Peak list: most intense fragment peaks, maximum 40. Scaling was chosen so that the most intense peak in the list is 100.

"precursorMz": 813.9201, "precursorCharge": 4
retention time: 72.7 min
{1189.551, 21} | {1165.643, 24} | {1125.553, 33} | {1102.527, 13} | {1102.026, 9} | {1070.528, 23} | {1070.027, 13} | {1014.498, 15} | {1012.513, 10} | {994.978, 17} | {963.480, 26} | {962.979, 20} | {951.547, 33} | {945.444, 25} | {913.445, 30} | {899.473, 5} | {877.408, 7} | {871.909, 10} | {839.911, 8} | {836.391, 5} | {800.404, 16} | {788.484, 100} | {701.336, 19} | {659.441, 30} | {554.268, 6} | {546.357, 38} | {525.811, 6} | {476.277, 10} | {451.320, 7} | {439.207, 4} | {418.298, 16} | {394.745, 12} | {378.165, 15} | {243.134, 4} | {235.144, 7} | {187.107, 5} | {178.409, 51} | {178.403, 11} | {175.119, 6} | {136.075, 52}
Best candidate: [+304.2071]-LQLEYVDVVFANRPDPNTPM[+15.9949]EETVR, probability 99%
Modifications: a TMTpro tag on the N-terminus and oxidation on M20; Calculated monoisotopic mass: 3251.6457 Da; Precursor mass error: +1.7 ppm; Bonds covered: 14 of 24; From protein: Voltage-gated potassium channel subunit beta-2 (KCNAB2, Q13303); Position in protein: 147-171
Fragment assignments: Imm-Y = 136.075, y1 = 175.119, internal-LE = 243.134, internal-YVD = 378.165, b1 = 418.298, y7^2 = 439.207, b2 = 546.357, b3 = 659.441, b4 = 788.484, y14^2 = 836.391, y15-CH4SO^2 = 839.911, y15^2 = 871.909, y7 = 877.408, y16-CH4SO^2 = 913.445, y16^2 = 945.444, b5 = 951.547, y17-CH4SO^2 = 962.979, y17-CH4SO^2 M+1 = 963.480, y17^2 = 994.978, y19-CH4SO^2 = 1070.027, y19-CH4SO^2 M+1 = 1070.528, y19^2 = 1102.026, y19^2 M+1 = 1102.527, y10-CH4SO = 1125.553, b7 = 1165.643, y10 = 1189.551

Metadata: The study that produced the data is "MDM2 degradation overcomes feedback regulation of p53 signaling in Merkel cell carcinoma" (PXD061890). The analysed material came from Homo sapiens. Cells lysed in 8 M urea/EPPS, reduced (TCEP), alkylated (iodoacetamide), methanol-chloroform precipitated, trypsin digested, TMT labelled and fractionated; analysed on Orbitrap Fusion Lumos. Digestion protease: trypsin. MS instrument: Orbitrap Fusion Lumos | fragmentation: HCD.